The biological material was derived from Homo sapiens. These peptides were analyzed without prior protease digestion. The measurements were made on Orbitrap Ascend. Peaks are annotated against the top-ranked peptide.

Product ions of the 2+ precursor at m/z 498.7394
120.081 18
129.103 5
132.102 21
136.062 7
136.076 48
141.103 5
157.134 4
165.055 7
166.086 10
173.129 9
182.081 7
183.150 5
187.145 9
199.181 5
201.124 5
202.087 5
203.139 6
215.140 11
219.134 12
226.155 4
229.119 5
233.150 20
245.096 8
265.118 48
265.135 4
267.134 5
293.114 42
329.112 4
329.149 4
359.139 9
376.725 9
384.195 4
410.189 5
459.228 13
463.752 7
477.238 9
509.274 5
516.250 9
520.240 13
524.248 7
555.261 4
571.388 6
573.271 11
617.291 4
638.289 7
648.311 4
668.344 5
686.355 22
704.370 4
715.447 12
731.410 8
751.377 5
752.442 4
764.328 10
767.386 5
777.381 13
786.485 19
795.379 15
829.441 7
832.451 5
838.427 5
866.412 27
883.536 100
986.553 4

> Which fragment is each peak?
{"132.102": "y1 +L", "233.150": "y2 +T", "477.238": "y4 +PM(+15.99)", "704.370": "y7 +LGG", "293.114": "b2 +YE", "520.240": "b5 +LGG", "617.291": "b6 +P", "764.328": "b7 +M(+15.99)", "215.140": "y2-18", "459.228": "y4-18", "516.250": "y5-18", "573.271": "y6-18", "686.355": "y7-18", "265.118": "a2", "359.139": "int GGPM(+15.99)", "136.076": "immonium Y"}

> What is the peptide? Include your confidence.
YELGGPM(+15.99)TL (99%)

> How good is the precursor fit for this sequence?
The theoretical value, m/z 498.7390, yields a relative error of +0.9 ppm.

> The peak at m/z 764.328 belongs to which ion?
The ion b7 gives the peak at m/z 764.328; it corresponds to the first 7 residues (YELGGPM), charge 1+.

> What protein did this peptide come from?
HLA class II histocompatibility antigen, DP beta 1 chain (HLA-DPB1, P04440), residues 110 to 118.